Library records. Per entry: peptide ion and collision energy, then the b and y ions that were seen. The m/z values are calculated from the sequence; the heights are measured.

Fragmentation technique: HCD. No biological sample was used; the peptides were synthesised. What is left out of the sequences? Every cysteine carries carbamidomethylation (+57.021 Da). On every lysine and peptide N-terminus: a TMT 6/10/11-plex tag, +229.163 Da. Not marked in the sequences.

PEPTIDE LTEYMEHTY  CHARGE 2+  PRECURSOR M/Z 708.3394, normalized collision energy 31
182.081, 3.0 [y1]
283.129, 8.0 [y2]
343.254, 5.0 [b1]
420.188, 11.0 [y3]
444.302, 3.0 [b2]
549.230, 2.0 [y4]
567.279, 44.0 [b7 2+]
573.345, 17.0 [b3]
617.802, 33.0 [b8 2+]
736.408, 31.0 [b4]
867.448, 35.0 [b5]
996.491, 100.0 [b6]
1133.550, 4.0 [b7]

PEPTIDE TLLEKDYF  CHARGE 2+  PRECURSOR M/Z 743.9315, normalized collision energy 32
331.218, 13.0 [b1]
444.302, 12.0 [b2]
522.347, 8.0 [b5 2+]
557.386, 11.0 [b3]
579.860, 100.0 [b6 2+]
661.392, 23.0 [b7 2+]
686.429, 12.0 [b4]
801.434, 12.0 [y4]
930.477, 11.0 [y5]
1043.561, 12.0 [y6]
1156.645, 12.0 [y7]

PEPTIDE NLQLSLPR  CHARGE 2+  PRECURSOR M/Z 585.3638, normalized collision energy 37
175.119, 3.5 [y1]
272.172, 4.6 [y2]
344.213, 5.4 [b1]
385.256, 1.0 [y3]
457.297, 4.2 [b2]
472.288, 1.8 [y4]
585.356, 100.0 [b3]
698.440, 6.5 [b4]
713.430, 3.5 [y6]
785.472, 13.9 [b5]
826.515, 4.6 [y7]
898.556, 3.9 [b6]

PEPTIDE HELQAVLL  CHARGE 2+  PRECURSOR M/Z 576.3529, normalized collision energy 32
245.186, 11.0 [y2]
367.229, 2.0 [b1]
369.211, 60.0 [b4 2+]
404.729, 100.0 [b5 2+]
454.264, 9.0 [b6 2+]
496.272, 3.0 [b2]
609.356, 5.0 [b3]
737.414, 4.0 [b4]
808.451, 13.0 [b5]
907.520, 9.0 [b6]

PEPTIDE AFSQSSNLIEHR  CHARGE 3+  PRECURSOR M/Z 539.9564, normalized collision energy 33
156.593, 5.0 [y2 2+]
175.119, 31.0 [y1]
221.114, 1.0 [y3 2+]
277.656, 9.0 [y4 2+]
301.207, 11.0 [b1]
312.178, 62.0 [y2]
334.198, 9.0 [y5 2+]
391.219, 8.0 [y6 2+]
434.735, 7.0 [y7 2+]
441.220, 78.0 [y3]
448.276, 43.0 [b2]
478.251, 7.0 [y8 2+]
535.308, 48.0 [b3]
554.305, 100.0 [y4]
663.366, 48.0 [b4]
667.389, 34.0 [y5]
750.398, 19.0 [b5]
781.432, 31.0 [y6]
837.430, 12.0 [b6]
868.464, 18.0 [y7]
951.473, 23.0 [b7]
955.496, 13.0 [y8]
1064.557, 6.0 [b8]

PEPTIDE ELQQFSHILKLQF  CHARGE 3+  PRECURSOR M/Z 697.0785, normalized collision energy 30
294.145, 2.0 [y2]
359.213, 4.0 [b1]
407.229, 2.0 [y3]
472.297, 5.0 [b2]
495.831, 1.0 [y6 2+]
550.290, 100.0 [b7 2+]
564.361, 28.0 [y7 2+]
600.355, 15.0 [b3]
606.832, 48.0 [b8 2+]
607.877, 5.0 [y8 2+]
663.374, 20.0 [b9 2+]
681.411, 4.0 [y9 2+]
728.414, 27.0 [b4]
745.440, 2.0 [y10 2+]
764.487, 30.0 [y4]
842.003, 7.0 [b10 2+]
866.011, 4.0 [y12 2+]
875.482, 17.0 [b5]
877.571, 86.0 [y5]
898.545, 6.0 [b11 2+]
962.514, 51.0 [b6]
990.655, 54.0 [y6]
1099.573, 5.0 [b7]
1127.714, 12.0 [y7]
1212.657, 2.0 [b8]
1214.746, 8.0 [y8]
1361.814, 2.0 [y9]